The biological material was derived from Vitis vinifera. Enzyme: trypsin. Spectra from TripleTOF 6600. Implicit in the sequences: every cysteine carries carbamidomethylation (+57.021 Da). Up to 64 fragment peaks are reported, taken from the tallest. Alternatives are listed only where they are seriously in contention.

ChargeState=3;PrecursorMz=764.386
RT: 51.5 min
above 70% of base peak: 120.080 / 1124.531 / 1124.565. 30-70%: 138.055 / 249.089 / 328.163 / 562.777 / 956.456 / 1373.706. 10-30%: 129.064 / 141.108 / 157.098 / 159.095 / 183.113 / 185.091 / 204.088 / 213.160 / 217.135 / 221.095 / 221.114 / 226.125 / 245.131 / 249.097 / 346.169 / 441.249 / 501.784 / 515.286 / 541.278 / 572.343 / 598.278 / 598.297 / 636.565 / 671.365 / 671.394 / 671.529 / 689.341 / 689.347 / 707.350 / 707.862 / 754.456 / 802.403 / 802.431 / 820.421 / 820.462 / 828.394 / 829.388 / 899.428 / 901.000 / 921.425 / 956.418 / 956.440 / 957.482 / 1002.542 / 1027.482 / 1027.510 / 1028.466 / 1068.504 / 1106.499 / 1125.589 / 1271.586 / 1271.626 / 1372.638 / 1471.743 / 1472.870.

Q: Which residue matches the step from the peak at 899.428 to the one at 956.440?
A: Subtraction gives 57.012, which matches the residue mass of glycine (G) (57.021).

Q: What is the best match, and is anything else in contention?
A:
- M[+15.9949]TPFTLIVTFPAGATEGHAEGK, confident

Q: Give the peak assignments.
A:
y5	541.278
y6	598.297
y8	828.394
y9	899.428
y10	956.440
y11	1027.482
y12	1124.531
y12^2	562.777
y13	1271.586
y14	1372.638
y15	1471.743
b2	249.089
b6	707.350
b7	820.421
y12-H2O	1106.499
b2-CH4SO	185.091
b6-H2O	689.341
b7-H2O	802.431
b9-H2O	1002.542
a2	221.095
internal-AG	129.064
internal-IV	213.160
internal-PF-CO	217.135
internal-PF	245.131
internal-PFTLI	572.343
immonium F	120.080
y8 M+1	829.388

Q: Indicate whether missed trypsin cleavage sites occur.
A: Missed cleavages: none.

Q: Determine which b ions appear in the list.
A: b2, b6 and b7.

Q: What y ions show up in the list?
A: y5, y6, y8, y9, y10, y11, y12, y13, y14 and y15.